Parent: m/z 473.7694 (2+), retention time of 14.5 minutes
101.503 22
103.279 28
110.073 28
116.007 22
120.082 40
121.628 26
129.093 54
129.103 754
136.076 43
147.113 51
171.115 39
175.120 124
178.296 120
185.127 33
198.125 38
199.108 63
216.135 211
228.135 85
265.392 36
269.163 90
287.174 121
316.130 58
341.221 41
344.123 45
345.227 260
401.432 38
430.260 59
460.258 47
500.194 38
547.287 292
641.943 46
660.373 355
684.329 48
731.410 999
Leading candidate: SKALSDLGR - almost certain, 99%
Mods: none
Theoretical neutral mass: 945.5243 Da
Error: -0.1 ppm
Share of listed intensity explained: 62%
Bonds covered: 7 of 8
Stretches of unproven order: L7-G8
Fragment assignments: 171.12 int LG | 175.12 y1+ | 198.13 b2-H2O+ | 199.11 b2-NH3+ | 216.14 b2+ | 269.16 b3-H2O+ | 287.17 b3+ | 345.23 y3+ | 430.26 y8++ | 460.26 y4+ | 547.29 y5+ | 660.37 y6+ | 731.41 y7+

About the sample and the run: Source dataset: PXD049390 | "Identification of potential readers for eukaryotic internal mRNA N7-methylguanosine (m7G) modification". Species of origin: Homo sapiens. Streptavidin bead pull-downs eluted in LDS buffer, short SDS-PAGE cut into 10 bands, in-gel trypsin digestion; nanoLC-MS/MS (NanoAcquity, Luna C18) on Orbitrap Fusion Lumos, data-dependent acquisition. Digested with trypsin. The instrument was Orbitrap Fusion Lumos.